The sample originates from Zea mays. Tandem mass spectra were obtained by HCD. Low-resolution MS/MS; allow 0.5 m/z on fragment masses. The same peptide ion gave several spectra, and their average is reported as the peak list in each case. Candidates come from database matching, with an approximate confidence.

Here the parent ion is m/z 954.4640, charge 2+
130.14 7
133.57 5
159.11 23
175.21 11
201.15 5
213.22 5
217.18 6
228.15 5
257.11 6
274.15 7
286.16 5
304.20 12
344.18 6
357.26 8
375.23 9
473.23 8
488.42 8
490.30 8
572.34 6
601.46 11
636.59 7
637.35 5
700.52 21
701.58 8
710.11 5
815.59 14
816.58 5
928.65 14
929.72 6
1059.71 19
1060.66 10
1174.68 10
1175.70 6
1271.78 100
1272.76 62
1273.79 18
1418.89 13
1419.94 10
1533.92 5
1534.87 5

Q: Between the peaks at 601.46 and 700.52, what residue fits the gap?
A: Subtraction gives 99.06, which matches the residue mass of valine (V) (99.07).

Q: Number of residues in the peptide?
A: The peptide has 16 residues.

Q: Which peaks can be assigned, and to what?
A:
175.21: y(1)
257.11: b(2)-NH3
274.15: b(2)
286.16: y(2)-H2O
304.20: y(2)
357.26: b(3)-H2O or y(3)-H2O
375.23: b(3) or y(3)
473.23: b(4)-NH3
488.42: y(4)
490.30: b(4)
601.46: y(5)
636.59: y(11)(2+)
637.35: b(5)
700.52: y(6)
701.58: y(6) iso1
710.11: y(12)(2+)
815.59: y(7)
816.58: y(7) iso1
928.65: y(8)
929.72: y(8) iso1
1059.71: y(9)
1060.66: y(9) iso1
1174.68: y(10)
1175.70: y(10) iso1
1271.78: y(11)
1272.76: y(11) iso1
1418.89: y(12)
1419.94: y(12) iso1

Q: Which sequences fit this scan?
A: {"WSTDFPDMLDVLLAER": 0.99}

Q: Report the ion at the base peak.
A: The peak at m/z 1271.78 comes from y(11), that is, the last 11 residues (PDMLDVLLAER), charge 1+.

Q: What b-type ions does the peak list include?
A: b2, b4 and b5.

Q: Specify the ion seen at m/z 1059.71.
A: m/z 1059.71 is identified as y(9), representing the last 9 residues (MLDVLLAER), charge 1+.

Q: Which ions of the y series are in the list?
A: y1, y2, y4, y5, y6, y7, y8, y9, y10, y11 and y12.